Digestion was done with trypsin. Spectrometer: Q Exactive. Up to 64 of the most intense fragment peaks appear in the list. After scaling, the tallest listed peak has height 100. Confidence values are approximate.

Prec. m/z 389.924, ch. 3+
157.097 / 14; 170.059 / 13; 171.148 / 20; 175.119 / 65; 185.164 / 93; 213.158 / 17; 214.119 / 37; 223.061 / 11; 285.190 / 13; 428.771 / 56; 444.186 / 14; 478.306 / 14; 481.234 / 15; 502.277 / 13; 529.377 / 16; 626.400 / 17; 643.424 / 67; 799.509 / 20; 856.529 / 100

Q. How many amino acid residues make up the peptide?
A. Length: 11 residues.

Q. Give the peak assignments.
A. 175.119 [y1], 529.377 [y4], 643.424 [y5], 799.509 [y7], 856.529 [y8], 428.771 [y8^2+], 478.306 [y9^2+], 213.158 [b2], 626.400 [y5-NH3], 185.164 [a2], 157.097 [int VG], 214.119 [int VN]

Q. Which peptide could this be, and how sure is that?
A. LVVGGVNLIKR
Posterior probability: 99%
Competing matches: none in contention

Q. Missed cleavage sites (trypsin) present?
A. The number of missed sites is 1: after K10.

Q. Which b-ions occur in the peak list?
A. b2.